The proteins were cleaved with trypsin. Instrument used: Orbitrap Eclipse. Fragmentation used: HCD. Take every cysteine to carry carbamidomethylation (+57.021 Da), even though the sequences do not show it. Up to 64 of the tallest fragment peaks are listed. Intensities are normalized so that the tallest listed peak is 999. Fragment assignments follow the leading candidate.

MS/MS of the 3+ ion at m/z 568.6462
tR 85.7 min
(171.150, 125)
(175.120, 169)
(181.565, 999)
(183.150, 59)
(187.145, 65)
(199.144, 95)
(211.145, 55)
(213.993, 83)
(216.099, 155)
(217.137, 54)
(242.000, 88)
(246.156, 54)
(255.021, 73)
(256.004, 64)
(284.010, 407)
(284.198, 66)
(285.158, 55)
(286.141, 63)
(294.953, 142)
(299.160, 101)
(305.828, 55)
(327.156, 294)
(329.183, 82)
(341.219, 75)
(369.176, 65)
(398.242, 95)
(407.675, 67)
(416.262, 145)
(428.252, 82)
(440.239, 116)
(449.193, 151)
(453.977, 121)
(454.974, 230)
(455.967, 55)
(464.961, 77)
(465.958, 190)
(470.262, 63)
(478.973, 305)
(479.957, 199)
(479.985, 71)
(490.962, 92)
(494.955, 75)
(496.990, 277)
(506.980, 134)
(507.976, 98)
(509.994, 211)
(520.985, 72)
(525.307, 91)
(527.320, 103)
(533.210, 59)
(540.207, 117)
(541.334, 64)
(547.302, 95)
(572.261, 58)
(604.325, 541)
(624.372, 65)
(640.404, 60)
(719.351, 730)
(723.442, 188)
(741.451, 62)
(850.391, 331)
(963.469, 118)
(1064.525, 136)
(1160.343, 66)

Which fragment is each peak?
y1 175.120
y2 246.156
y3 416.262
y4 547.302
y5 604.325
y6 719.351
y7 850.391
y8 963.469
y9 1064.525
b2 199.144
b5 527.320
b6 640.404
b7 741.451
b7-H2O 723.442
a2 171.150
int. SQL 329.183
int. VSQL 428.252

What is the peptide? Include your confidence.
VVSQLLTLMDGMK(+42.01)AR (0.99)